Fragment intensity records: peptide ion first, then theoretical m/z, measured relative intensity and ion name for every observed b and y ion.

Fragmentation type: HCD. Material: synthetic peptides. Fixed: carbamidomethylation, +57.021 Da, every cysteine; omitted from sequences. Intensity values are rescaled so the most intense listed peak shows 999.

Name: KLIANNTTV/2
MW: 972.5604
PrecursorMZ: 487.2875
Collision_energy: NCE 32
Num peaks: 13
118.086 729 y1
219.134 999 y2
242.186 210 b2
270.679 30 b5++
320.182 20 y3
327.700 80 b6++
355.270 659 b3
378.224 90 b7++
426.307 310 b4
540.350 280 b5
654.393 450 b6
755.441 390 b7
856.489 220 b8

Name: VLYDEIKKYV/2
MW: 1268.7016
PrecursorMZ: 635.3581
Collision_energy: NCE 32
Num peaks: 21
118.086 60 y1
213.160 999 b2
281.150 330 y2
376.223 60 b3
390.237 40 y6++
409.245 320 y3
447.750 150 y7++
491.250 60 b4
529.282 889 y8++
537.340 410 y4
576.819 110 b9++
585.824 759 y9++
620.293 130 b5
650.424 190 y5
733.377 30 b6
779.466 190 y6
894.493 470 y7
989.567 140 b8
1057.556 819 y8
1152.630 30 b9
1170.641 140 y9

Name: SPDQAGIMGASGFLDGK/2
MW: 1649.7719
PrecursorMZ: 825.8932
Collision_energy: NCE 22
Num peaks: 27
185.092 30 b2
204.134 210 y2
300.119 60 b3
319.161 150 y3
428.178 270 b4
432.245 120 y4
499.215 350 b5
556.236 50 b6
636.335 130 y6
669.320 470 b7
676.337 40 y14++
723.367 190 y7
733.851 130 y15++
782.377 200 y16++
794.404 170 y8
800.361 410 b8
851.426 749 y9
928.419 140 b10
982.466 999 y10
1015.451 50 b11
1095.550 200 y11
1152.572 689 y12
1219.541 50 b13
1223.609 280 y13
1332.625 60 b14
1351.667 40 y14
1447.652 70 b15

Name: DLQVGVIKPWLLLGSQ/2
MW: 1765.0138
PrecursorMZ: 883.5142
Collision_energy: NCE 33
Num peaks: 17
147.076 999 y1
229.118 440 b2
234.108 649 y2
291.130 350 y3
357.177 909 b3
404.214 270 y4
456.245 170 b4
513.267 260 b5
517.298 90 y5
612.335 280 b6
625.369 30 b11++
630.382 20 y6
725.419 90 b7
913.514 100 y8
1041.609 80 y9
1136.646 20 b10
1154.693 30 y10

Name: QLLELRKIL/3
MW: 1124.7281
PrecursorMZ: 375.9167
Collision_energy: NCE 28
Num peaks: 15
132.102 240 y1
242.150 20 b2
245.186 50 y2
265.195 20 y4++
321.737 370 y5++
373.281 20 y3
386.258 549 y6++
441.282 40 b7++
442.800 999 y7++
497.824 440 b8++
499.342 90 y8++
529.382 140 y4
642.466 240 y5
771.509 340 y6
884.593 50 y7

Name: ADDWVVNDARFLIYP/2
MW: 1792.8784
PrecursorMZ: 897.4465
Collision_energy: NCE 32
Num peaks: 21
116.071 679 y1
187.071 30 b2
279.134 999 y2
302.098 220 b3
488.178 220 b4
571.765 350 b10++
587.246 260 b5
645.299 60 b11++
686.314 70 b6
701.841 30 b12++
808.472 50 y6
879.509 210 y7
994.536 70 y8
1108.579 230 y9
1142.522 120 b10
1207.647 440 y10
1289.591 240 b11
1306.715 160 y11
1402.675 450 b12
1515.759 500 b13
1678.822 80 b14

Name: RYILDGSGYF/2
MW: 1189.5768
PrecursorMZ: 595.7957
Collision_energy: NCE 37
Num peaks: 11
166.086 939 y1
320.172 60 b2
329.150 150 y2
331.187 20 b5++
433.256 260 b3
546.340 270 b4
661.367 659 b5
718.388 130 b6
805.420 120 b7
862.442 999 b8
1025.505 130 b9

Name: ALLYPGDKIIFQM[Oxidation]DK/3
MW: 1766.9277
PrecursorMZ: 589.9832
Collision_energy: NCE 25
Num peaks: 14
185.128 260 b2
298.213 200 b3
461.276 20 b4
537.234 20 y4
605.810 30 y10++
654.337 999 y11++
684.302 70 y5
735.869 410 y12++
792.411 450 y13++
797.386 40 y6
848.953 10 y14++
910.470 20 y7
971.556 20 b9
1307.666 20 y11

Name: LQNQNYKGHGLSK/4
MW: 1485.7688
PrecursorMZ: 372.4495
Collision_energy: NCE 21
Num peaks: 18
147.113 40 y1
234.145 60 y2
242.150 200 b2
271.158 20 y5++
299.669 100 y6++
361.849 40 b9+++
363.716 60 y7++
377.868 60 y10+++
404.250 80 y4
415.883 999 y11+++
445.248 140 y8++
447.562 180 b12+++
458.569 400 y12+++
484.251 20 b4
502.270 280 y9++
566.299 140 y10++
598.331 60 y6
623.320 80 y11++

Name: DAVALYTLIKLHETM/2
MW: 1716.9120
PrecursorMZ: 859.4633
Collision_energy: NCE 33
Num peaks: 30
150.058 60 y1
187.071 390 b2
251.106 50 y2
286.140 999 b3
357.177 949 b4
380.149 20 y3
470.261 250 b5
492.781 10 y8++
517.208 230 y4
543.305 30 y9++
624.836 60 y10++
630.292 150 y5
633.324 70 b6
669.893 30 b12++
681.378 40 y11++
716.897 70 y12++
734.414 60 b13++
758.387 290 y6
766.431 20 y13++
784.938 20 b14++
847.456 20 b8
871.471 220 y7
960.540 20 b9
984.555 160 y8
1085.602 320 y9
1201.719 60 b11
1248.666 390 y10
1338.778 20 b12
1361.750 130 y11
1432.787 130 y12

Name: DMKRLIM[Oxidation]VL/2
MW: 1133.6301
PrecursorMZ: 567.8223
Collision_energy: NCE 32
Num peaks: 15
132.102 320 y1
231.170 519 y2
247.075 120 b2
378.206 240 y3
379.223 160 b6++
452.741 839 b7++
502.275 559 b8++
510.309 440 y8++
531.271 320 b4
644.355 360 b5
757.439 999 b6
760.475 280 y6
888.570 360 y7
904.474 879 b7
1003.543 200 b8

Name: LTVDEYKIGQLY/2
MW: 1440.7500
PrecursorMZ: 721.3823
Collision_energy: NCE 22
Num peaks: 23
182.081 240 y1
215.139 769 b2
295.165 639 y2
314.207 30 b3
423.224 40 y3
429.234 280 b4
480.245 130 y4
558.277 280 b5
574.303 310 b10++
593.329 210 y5
614.316 410 y10++
630.845 509 b11++
664.840 140 y11++
849.435 140 b7
884.488 679 y7
962.519 300 b8
1013.530 370 y8
1019.541 100 b9
1128.557 999 y9
1147.599 549 b10
1227.626 729 y10
1260.683 110 b11
1328.673 90 y11